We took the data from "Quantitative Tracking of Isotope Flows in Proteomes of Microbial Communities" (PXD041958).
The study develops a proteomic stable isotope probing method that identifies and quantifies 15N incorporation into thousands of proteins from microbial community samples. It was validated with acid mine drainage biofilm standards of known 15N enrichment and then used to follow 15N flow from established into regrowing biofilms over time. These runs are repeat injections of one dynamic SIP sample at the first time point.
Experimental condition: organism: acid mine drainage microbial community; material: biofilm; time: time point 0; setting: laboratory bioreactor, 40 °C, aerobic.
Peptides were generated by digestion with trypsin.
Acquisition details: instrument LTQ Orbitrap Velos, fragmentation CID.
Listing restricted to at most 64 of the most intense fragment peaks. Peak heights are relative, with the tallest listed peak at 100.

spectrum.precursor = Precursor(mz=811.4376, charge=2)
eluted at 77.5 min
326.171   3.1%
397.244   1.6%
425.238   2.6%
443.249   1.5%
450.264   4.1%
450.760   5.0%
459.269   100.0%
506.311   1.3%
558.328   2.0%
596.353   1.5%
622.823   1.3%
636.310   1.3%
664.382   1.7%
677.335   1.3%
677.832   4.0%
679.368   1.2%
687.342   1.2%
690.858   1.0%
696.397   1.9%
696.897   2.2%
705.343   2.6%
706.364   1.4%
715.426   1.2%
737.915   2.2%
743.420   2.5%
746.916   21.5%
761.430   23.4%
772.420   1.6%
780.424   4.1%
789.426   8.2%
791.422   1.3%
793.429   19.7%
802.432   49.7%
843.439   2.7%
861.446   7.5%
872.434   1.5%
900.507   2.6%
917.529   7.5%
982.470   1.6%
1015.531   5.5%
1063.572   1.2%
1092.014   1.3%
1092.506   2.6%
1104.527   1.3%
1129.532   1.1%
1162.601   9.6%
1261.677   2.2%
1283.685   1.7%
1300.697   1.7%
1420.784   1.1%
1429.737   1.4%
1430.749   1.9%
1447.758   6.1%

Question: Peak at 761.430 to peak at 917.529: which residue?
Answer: Gap: 156.099 | Match: arginine (R) | Residue mass: 156.101

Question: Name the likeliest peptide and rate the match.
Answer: ETLVFDRPGTALFR 99%

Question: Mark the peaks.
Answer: 326.171 is b3-H2O+, 425.238 is b4-H2O+, 443.249 is b4+, 450.264 is y8-H2O++, 450.760 is y8-NH3++, 459.269 is y8++, 506.311 is y4+, 664.382 is y6+, 687.342 is b6-H2O+, 696.397 is y12++, 696.897 is y12++ isotope, 705.343 is b6+, 737.915 is y13-H2O++, 743.420 is y7-H2O+, 746.916 is y13++, 761.430 is y7+, 802.432 is precursor-H2O++, 843.439 is b7-H2O+, 861.446 is b7+, 900.507 is y8-NH3+, 917.529 is y8+, 1015.531 is b9+, 1162.601 is y10-NH3+, 1261.677 is y11-NH3+, 1300.697 is b12+, 1429.737 is b13-H2O+, 1430.749 is b13-H2O+ isotope, 1447.758 is b13+

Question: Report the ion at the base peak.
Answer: Identity of m/z 459.269: y8++ - the last 8 residues (RPGTALFR), charge 2+.

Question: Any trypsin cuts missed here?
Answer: None were missed.